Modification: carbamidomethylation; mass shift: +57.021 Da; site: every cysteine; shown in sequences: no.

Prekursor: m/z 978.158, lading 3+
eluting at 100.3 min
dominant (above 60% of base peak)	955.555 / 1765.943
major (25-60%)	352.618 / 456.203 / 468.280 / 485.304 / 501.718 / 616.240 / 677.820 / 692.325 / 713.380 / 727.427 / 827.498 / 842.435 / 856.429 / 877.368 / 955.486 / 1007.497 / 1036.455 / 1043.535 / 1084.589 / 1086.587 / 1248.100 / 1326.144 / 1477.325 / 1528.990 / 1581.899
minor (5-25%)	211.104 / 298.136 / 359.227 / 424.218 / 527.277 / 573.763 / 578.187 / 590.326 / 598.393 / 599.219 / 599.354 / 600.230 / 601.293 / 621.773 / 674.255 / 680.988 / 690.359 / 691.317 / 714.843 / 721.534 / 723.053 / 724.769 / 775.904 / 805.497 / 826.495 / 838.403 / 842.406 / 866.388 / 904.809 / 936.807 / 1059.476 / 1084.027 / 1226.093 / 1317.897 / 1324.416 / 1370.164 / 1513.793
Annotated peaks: 485.30 y4 | 598.39 y5 | 727.43 y6 | 826.50 y7 | 955.56 y8 | 1084.59 y9 | 1765.94 y16 | 1007.50 b8 | 468.28 y4-17 | 590.33 y10-18^2 | 877.37 b7-17 | 456.20 int PTGEA
Interpretation: TDTYNWLLCPTGEALIEEVELQLPK, 90%
Mods: only the fixed ones
Calculated mass: 2931.4576 Da
From protein: Alpha-2-macroglobulin (LOC106612537, A0ABM3FAY5)
Position in protein: 938-962
Neutral mass: 2931.452 Da
Order taken from the database: T1-L8, P10-I16, Q22-K25

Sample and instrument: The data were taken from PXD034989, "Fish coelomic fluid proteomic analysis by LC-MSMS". Enzymatic digestion was performed using trypsin. The spectra were recorded on timsTOF Pro.